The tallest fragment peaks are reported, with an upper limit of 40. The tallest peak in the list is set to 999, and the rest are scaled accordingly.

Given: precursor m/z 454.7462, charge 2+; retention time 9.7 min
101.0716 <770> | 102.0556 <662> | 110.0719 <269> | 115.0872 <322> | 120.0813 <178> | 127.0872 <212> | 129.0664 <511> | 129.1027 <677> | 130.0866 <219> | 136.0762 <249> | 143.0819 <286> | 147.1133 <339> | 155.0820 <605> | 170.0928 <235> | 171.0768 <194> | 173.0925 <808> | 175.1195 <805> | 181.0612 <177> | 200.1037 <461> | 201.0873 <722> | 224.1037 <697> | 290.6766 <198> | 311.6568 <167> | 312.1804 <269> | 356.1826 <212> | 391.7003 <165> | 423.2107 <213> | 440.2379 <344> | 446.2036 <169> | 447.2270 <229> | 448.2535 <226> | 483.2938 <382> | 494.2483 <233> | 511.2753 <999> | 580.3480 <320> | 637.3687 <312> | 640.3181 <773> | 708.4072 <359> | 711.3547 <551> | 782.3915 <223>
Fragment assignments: 147.1133 is y(1) +K; 483.2938 is y(5); 580.3480 is y(6) +P; 290.6766 is y(6)++; 637.3687 is y(7) +G; 708.4072 is y(8) +A; 201.0873 is b(2) +AE; 129.1027 is y(1)-H2O; 130.0866 is y(1)-NH3; 173.0925 is a(2); 102.0556 is imm. E
Best candidate: AEAGPPPAAK
How sure: secure, 99%
Modifications: none
Formula: C40H65N11O13
Monoisotopic mass: 907.4763 Da
Mass error: +1.7 ppm
Explained intensity: 32%
Bonds covered: 5 of 9
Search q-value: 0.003
Protein match: Cytochrome c peroxidase, mitochondrial (D9Q98_009390, A0A9D4TPD1)
Residues: 22-31
Observed mass: 907.478 Da
Termini: one end was not made by the enzyme
Stretches of unproven order: A1-E2, P6-A9

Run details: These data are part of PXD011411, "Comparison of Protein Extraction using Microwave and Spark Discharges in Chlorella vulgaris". The sample was prepared from Chlorella vulgaris. The study compares protein extraction from the green alga Chlorella vulgaris by classical microwave treatment and by a self-developed spark discharge (plasma), and looks at protein modifications to judge which method is gentler. Proteins were recovered from the supernatant and the pellet, processed either directly after treatment or after 2 h incubation on ice. Recorded for this sample: material: whole cells; treatment: spark discharge; extract: pellet; time: directly processed. The protease used was trypsin. Run on Q Exactive, fragmented with HCD.